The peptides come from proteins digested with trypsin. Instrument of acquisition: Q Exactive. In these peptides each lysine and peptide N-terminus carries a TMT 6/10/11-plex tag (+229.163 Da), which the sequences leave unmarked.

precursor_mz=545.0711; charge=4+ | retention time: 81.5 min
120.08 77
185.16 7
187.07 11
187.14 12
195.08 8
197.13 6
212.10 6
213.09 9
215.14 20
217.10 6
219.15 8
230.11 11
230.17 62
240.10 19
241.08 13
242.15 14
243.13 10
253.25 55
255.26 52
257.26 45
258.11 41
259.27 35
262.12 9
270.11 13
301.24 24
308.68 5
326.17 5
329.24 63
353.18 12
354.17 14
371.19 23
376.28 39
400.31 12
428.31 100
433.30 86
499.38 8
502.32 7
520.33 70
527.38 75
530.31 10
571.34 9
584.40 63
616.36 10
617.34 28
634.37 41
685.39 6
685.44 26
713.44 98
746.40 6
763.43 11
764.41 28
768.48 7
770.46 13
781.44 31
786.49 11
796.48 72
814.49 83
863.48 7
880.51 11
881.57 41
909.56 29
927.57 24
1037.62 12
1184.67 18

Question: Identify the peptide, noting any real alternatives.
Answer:
- VVVGETLQEIVFNSGK (prob. 0.99)

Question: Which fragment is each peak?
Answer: y1 = 376.28 | y2 = 433.30 | y3 = 520.33 | y4 = 634.37 | y5 = 781.44 | y6 = 880.51 | b1 = 329.24 | b2 = 428.31 | b3 = 527.38 | b4 = 584.40 | b5 = 713.44 | b6 = 814.49 | b7 = 927.57 | b9 = 1184.67 | y3-H2O = 502.32 | y4-H2O = 616.36 | y4-NH3 = 617.34 | y4-H2O^2 = 308.68 | y5-H2O = 763.43 | y5-NH3 = 764.41 | y6-NH3 = 863.48 | b6-H2O = 796.48 | b7-H2O = 909.56 | b8-H2O = 1037.62 | a1 = 301.24 | a2 = 400.31 | a3 = 499.38 | a5 = 685.44 | a6 = 786.49 | GE internal = 187.07 | TL-CO internal = 187.14 | TL-H2O internal = 197.13 | TL internal = 215.14 | QE-CO internal = 230.11 | QE-H2O internal = 240.10 | LQ internal = 242.15 | EI internal = 243.13 | QE internal = 258.11 | FN internal = 262.12 | LQE-H2O internal = 353.18 | LQE internal = 371.19 | imm(F) = 120.08 | whole tag = 230.17

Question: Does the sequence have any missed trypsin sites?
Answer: There are none.

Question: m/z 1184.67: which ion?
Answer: The annotation at m/z 1184.67 is b9, which stands for the first 9 residues (VVVGETLQE), charge 1+.

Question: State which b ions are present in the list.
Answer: b1, b2, b3, b4, b5, b6, b7 and b9.

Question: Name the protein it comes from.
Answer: Protein disulfide-isomerase (KIW84_052612, A0A9D4WP68, Pisum sativum), residues 379 to 394 (shared; other genes: 3).